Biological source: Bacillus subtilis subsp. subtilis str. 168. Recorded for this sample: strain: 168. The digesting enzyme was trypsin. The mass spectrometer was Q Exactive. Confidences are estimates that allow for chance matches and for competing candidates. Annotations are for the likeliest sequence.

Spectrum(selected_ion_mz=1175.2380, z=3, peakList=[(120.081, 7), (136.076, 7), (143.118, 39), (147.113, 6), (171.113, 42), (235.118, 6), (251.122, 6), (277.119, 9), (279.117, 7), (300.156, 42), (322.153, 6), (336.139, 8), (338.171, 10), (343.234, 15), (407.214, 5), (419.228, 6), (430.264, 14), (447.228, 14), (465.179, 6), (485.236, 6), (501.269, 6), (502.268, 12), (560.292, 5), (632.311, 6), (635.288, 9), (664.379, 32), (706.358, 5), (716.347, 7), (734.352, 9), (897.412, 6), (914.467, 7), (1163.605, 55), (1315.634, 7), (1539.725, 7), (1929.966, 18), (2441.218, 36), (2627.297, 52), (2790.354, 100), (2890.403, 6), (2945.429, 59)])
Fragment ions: 120.081 is immonium F | 136.076 is immonium Y | 143.118 is a(2) | 147.113 is y(1) | 171.113 is b(2) | 235.118 is int. PH | 251.122 is int. FM-CO | 277.119 is int. EF | 279.117 is int. FM | 300.156 is b(3) | 322.153 is int. PHS | 336.139 is int. FMG | 343.234 is y(3) | 419.228 is a(4) | 430.264 is y(4) | 447.228 is b(4) | 465.179 is int. YWD | 635.288 is b(6) | 664.379 is y(6) | 706.358 is a(7) | 716.347 is b(7)-H2O | 734.352 is b(7) | 897.412 is b(8) | 914.467 is y(8) | 1163.605 is y(21)²⁺ | 1929.966 is y(17) | 2441.218 is y(22) | 2627.297 is y(23) | 2790.354 is y(24)
Potential peptides:
1. GLEFMGVYWDPALN[+0.9840]NVRGEEAFISYPHSPVK - 70%
2. GLEFMGVYWDPALNN[+0.9840]VRGEEAFISYPHSPVK - 10%
The doubt is over which residue is modified.
Protein match: Acetate kinase (ackA, P37877)
Residues: 344-374
Species: Bacillus subtilis